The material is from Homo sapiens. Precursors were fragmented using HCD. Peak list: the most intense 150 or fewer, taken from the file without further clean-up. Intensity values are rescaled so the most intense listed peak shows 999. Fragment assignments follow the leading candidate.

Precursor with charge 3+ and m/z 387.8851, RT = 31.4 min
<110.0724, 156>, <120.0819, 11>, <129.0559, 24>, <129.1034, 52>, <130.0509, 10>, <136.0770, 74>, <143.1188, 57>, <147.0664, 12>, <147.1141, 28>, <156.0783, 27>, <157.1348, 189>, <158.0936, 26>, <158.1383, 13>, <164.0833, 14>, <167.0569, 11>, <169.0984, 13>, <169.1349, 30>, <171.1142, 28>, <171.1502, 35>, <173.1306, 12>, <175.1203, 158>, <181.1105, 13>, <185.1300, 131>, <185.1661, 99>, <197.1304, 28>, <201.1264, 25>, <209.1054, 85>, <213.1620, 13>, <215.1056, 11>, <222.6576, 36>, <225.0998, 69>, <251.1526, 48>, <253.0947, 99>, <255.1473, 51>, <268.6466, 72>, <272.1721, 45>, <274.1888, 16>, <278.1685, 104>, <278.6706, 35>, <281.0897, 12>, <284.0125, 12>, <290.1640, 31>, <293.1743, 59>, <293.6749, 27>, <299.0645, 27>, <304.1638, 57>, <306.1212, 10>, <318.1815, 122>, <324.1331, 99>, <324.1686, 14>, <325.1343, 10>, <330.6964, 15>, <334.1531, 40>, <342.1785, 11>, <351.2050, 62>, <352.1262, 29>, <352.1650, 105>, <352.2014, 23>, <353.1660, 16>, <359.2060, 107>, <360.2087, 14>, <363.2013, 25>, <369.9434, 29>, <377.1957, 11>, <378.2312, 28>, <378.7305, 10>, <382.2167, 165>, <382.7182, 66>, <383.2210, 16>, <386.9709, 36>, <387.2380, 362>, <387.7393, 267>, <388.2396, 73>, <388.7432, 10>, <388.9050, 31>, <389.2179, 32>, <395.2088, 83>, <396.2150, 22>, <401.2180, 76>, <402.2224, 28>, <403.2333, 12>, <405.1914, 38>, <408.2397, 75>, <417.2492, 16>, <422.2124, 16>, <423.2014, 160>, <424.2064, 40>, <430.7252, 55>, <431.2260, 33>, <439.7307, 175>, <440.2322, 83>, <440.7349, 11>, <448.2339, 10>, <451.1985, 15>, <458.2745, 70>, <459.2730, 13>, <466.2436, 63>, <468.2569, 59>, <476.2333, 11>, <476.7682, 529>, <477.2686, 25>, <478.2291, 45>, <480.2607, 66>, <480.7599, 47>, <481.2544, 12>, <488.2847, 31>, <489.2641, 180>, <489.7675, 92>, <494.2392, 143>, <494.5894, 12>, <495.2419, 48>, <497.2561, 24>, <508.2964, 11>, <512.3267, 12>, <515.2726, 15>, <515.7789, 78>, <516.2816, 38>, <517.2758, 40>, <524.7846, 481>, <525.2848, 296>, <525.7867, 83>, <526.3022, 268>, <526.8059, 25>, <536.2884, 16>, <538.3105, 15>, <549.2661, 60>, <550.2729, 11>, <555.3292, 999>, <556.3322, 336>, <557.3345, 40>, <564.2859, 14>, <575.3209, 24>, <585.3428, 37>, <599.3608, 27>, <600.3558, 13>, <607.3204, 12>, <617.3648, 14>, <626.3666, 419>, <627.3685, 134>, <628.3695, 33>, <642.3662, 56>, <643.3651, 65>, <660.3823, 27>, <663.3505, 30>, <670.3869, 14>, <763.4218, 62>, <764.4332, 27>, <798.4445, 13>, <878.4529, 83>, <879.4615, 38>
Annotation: 175.1203 -> y1 +R, 272.1721 -> y2 +P, 359.2060 -> y3 +S, 458.2745 -> y4 +V, 555.3292 -> y5 +P, 278.1685 -> y5(2+), 626.3666 -> y6 +A, 763.4218 -> y7 +H, 382.2167 -> y7(2+), 878.4529 -> y8 +N(+0.98), 439.7307 -> y8(2+), 489.2641 -> y9(2+) +V, 524.7846 -> y10(2+) +A, 185.1300 -> b2 +IA, 536.2884 -> b5 +VN(+0.98)H, 268.6466 -> b5(2+), 607.3204 -> b6 +A, 304.1638 -> b6(2+), 158.0936 -> y1-17, 255.1473 -> y2-17, 342.1785 -> y3-17, 430.7252 -> y8-18(2+), 480.2607 -> y9-18(2+), 515.7789 -> y10-18(2+), 157.1348 -> a2, 143.1188 -> int. AV-28, 169.0984 -> int. AP, 169.1349 -> int. PV-28, 171.1142 -> int. AV, 181.1105 -> int. HA-28, 197.1304 -> int. PV, 209.1054 -> int. HA, 215.1056 -> int. VN(+0.98), 225.0998 -> int. N(+0.98)H-28, 253.0947 -> int. N(+0.98)H, 324.1331 -> int. N(+0.98)HA, 352.1650 -> int. VN(+0.98)H, 423.2014 -> int. AVN(+0.98)H, 110.0724 -> imm(H), 158.1383 -> a2 M+1, 278.6706 -> y5(2+) M+1, 325.1343 -> int. N(+0.98)HA M+1, 353.1660 -> int. VN(+0.98)H M+1, 360.2087 -> y3 M+1, 382.7182 -> y7(2+) M+1, 383.2210 -> y7(2+) M+2, 424.2064 -> int. AVN(+0.98)H M+1, 431.2260 -> y8-18(2+) M+1, 440.2322 -> y8(2+) M+1, 440.7349 -> y8(2+) M+2, 480.7599 -> y9-18(2+) M+1, 489.7675 -> y9(2+) M+1, 516.2816 -> y10-18(2+) M+1, 525.2848 -> y10(2+) M+1, 525.7867 -> y10(2+) M+2, 556.3322 -> y5 M+1, 557.3345 -> y5 M+2, 627.3685 -> y6 M+1, 628.3695 -> y6 M+2, 879.4615 -> y8 M+1
Peptide matches:
1) IAVN(+0.98)HAPVSPR: secure, 99%
Modified residues: deamidation on N4
Calculated monoisotopic mass: 1160.6302 Da
Explained intensity: 60%
Bond coverage: 10 of 10
Protein's organism: Homo sapiens